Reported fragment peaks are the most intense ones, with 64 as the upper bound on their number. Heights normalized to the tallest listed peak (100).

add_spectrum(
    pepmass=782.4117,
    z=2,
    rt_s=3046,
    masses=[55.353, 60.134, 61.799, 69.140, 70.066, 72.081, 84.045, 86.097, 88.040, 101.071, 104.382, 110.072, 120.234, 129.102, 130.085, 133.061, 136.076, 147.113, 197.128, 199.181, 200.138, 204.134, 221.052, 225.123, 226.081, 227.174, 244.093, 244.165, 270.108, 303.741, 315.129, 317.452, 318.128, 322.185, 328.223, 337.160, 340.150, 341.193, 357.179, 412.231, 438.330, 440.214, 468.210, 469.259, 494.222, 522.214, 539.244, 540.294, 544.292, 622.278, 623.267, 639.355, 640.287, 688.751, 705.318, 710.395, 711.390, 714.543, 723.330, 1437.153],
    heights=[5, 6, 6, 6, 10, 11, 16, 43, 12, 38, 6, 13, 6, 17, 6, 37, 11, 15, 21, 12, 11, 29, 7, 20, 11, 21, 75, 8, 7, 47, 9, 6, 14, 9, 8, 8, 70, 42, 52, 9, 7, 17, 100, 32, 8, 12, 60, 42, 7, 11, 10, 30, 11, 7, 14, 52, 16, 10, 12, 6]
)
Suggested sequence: [Gln->pyro-Glu]-QIDQATTIAVAGAHGK
How sure: 99%
Modified residues: cyclisation to pyroglutamate on the N-terminus | Chemical formula: C67H110N20O23 | Cleavages seen: 13 of 15 | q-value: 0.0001 | Protein match: UDP-N-acetylmuramate--L-alanine ligase (murC, A0ABN9YP13)
Fragment assignments:
Imm-V 72.081
a_1 84.045
Imm-L/I 86.097
Imm-D 88.040
Imm-Q 101.071
Imm-H 110.072
y_1-18 129.102
y_1-17 130.085
y_1 147.113
a_2 197.128
y_2 204.134
b_2 225.123
internal DQ 244.093
internal DQA 315.129
internal AGAH 337.160
b_3 340.150
y_3 341.193
internal IDQ 357.179
y_4 412.231
a_4 440.214
b_4 468.210
y_5 469.259
b_5-17 522.214
b_5 539.244
y_6 540.294
b_6-18 622.278
b_6-17 623.267
y_7 639.355
b_6 640.287
y_8 710.395
b_7-18 723.330

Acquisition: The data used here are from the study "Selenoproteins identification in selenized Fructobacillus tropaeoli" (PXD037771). Organism(s): Fructobacillus tropaeoli. The sample: strain: CRL 2034; material: cell-free extract; medium: MRSf; time: 24 h growth; extract: size-exclusion chromatography selenium peak fraction, trypsin digest. The digest was prepared with trypsin. Note that the data were acquired on Q Exactive HF with HCD fragmentation.